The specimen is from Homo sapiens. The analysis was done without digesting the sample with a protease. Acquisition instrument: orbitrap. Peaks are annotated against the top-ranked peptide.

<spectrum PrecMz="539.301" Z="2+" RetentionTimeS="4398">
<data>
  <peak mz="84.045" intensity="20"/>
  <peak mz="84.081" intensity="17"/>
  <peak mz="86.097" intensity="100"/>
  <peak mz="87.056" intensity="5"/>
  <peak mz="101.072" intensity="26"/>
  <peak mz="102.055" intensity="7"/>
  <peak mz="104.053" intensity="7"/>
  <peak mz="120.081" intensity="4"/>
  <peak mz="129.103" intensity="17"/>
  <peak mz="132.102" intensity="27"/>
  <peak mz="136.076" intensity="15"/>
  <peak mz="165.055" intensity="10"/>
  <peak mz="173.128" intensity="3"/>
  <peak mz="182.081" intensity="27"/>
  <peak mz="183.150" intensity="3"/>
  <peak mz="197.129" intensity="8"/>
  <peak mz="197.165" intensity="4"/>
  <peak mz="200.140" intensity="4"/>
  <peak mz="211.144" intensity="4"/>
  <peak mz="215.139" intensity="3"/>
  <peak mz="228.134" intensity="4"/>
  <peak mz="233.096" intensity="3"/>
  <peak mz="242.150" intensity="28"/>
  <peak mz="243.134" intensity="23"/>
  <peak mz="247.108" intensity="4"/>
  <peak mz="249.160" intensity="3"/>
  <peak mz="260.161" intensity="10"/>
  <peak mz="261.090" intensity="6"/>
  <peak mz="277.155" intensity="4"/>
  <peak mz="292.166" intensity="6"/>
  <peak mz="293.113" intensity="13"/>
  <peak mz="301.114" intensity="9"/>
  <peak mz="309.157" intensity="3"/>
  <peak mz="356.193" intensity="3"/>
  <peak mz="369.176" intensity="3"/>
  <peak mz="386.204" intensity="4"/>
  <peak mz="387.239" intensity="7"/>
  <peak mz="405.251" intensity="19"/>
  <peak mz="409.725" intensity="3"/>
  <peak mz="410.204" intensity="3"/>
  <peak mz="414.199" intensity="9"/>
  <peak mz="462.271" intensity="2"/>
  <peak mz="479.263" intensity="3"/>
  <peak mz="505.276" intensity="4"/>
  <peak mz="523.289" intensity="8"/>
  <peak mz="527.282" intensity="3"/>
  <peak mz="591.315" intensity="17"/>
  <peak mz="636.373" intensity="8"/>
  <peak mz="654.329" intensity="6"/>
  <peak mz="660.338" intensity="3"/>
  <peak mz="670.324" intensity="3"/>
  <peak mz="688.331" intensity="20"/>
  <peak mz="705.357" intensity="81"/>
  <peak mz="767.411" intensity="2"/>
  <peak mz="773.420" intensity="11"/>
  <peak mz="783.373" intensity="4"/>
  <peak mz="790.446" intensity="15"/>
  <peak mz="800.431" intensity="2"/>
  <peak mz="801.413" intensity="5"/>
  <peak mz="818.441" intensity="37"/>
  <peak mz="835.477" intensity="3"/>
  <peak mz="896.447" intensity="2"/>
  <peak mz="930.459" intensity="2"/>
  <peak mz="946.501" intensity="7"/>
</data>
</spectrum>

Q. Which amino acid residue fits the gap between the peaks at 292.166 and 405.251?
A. It works out to 113.085, which fits leucine or isoleucine (L/I) (residue mass 113.084).

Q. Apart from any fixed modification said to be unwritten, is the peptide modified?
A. Negative.

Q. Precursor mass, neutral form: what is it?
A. Using (m/z − 1.00728) × 2, the mass is 1076.587 Da.

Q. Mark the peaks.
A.
- 132.102: y(1) +L
- 260.161: y(2) +Q
- 292.166: b(2) +KY
- 405.251: b(3) +I
- 462.271: b(4) +G
- 591.315: b(5) +E
- 705.357: b(6) +N
- 818.441: b(7) +L
- 409.725: b(7)(2+)
- 946.501: b(8) +Q
- 242.150: y(2)-H2O
- 243.134: y(2)-NH3
- 387.239: b(3)-H2O
- 688.331: b(6)-NH3
- 800.431: b(7)-H2O
- 801.413: b(7)-NH3
- 790.446: a(7)
- 200.140: int. NL-CO
- 228.134: int. NL
- 249.160: int. YI-CO
- 277.155: int. YI
- 301.114: int. GEN
- 356.193: int. NLQ
- 414.199: int. IGEN
- 84.045: imm E-H2O
- 84.081: imm K-NH3
- 86.097: imm L/I
- 87.056: imm N
- 101.072: imm Q
- 102.055: imm E
- 136.076: imm Y

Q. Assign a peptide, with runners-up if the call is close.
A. {"KYIGENLQL": "near certain"}

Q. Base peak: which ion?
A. It is imm L/I at m/z 86.097: the immonium ion of leucine or isoleucine.